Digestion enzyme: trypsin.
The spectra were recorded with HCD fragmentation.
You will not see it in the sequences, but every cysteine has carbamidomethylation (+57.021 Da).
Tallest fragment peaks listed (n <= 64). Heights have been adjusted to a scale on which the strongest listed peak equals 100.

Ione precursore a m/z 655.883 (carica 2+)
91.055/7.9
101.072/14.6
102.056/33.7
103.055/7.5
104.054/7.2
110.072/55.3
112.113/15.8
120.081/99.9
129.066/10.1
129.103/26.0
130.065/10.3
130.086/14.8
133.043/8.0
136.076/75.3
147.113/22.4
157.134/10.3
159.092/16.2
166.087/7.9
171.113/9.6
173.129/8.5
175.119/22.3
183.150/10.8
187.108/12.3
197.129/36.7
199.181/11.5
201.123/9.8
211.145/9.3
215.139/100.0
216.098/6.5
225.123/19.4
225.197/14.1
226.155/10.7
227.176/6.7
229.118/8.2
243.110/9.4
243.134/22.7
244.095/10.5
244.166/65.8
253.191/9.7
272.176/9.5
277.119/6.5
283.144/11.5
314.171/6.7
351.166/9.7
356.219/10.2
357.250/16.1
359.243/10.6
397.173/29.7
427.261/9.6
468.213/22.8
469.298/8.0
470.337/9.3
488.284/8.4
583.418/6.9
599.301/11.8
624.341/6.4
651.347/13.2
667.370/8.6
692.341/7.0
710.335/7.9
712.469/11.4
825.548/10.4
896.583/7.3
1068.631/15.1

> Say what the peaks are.
147.113 = y1 +K, 244.166 = y2 +P, 357.250 = y3 +L, 470.337 = y4 +L, 583.418 = y5 +I, 712.469 = y6 +E, 825.548 = y7 +L, 896.583 = y8 +A, 1068.631 = y10 +GD, 243.134 = b2 +EI, 599.301 = b6, 129.103 = y1-H2O, 130.086 = y1-NH3, 226.155 = y2-H2O, 225.123 = b2-H2O, 397.173 = b4-H2O, 468.213 = b5-H2O, 710.335 = b7-H2O, 102.056 = a1, 215.139 = a2, 244.095 = internal GDA, 314.171 = internal ALE, 356.219 = internal LEI

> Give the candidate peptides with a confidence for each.
1. EIGDALEILLPK (confidence 99%)

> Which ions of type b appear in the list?
b2 and b6.

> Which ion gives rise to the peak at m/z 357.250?
At m/z 357.250: y3, corresponding to the last 3 residues (LPK), charge 1+.

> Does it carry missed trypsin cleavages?
Missed cleavages: none.